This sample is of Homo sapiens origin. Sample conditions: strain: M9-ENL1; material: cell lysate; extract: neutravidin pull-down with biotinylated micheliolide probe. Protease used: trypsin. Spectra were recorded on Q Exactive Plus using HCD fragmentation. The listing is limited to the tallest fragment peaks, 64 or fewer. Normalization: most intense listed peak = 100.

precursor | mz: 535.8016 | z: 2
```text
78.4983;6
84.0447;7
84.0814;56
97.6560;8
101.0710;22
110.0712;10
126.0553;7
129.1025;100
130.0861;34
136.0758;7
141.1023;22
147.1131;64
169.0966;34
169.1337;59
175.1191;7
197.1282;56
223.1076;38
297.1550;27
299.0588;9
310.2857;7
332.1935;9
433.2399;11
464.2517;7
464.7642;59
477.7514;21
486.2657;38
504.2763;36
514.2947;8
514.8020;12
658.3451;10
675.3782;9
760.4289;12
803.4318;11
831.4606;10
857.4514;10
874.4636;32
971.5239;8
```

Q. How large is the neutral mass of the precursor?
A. From (m/z − 1.00728) × 2 we get 1069.589 Da.

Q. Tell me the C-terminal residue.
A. Lysine [K].

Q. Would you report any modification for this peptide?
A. Yes. Modification(s): carbamylation on K5.

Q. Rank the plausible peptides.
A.
  VPAQK(+43.01)ATGQK (confidence 0.90)

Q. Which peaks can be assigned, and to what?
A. Imm-Q-NH3 (84.0447) | Imm-K-NH3 (84.0814) | Imm-Q (101.0710) | y1-H2O (129.1025) | y1-NH3 (130.0861) | int. PA-CO (141.1023) | y1 (147.1131) | int. PA (169.0966) | a2 (169.1337) | b2 (197.1282) | int. PAQ (297.1550) | y3 (332.1935) | y4 (433.2399) | y9-NH3++ (477.7514) | y9++ (486.2657) | y5 (504.2763) | y6-NH3 (658.3451) | y6 (675.3782) | y7 (803.4318) | y8-NH3 (857.4514) | y8 (874.4636) | y9 (971.5239)

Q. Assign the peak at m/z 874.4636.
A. Ion y8 is the peak at m/z 874.4636: the last 8 residues (AQKATGQK), charge 1+.

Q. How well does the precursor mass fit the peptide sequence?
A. m/z calculated: 535.8013. Resulting error: +0.6 ppm.

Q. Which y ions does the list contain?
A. y1, y3, y4, y5, y6, y7, y8 and y9.

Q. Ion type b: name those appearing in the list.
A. b2.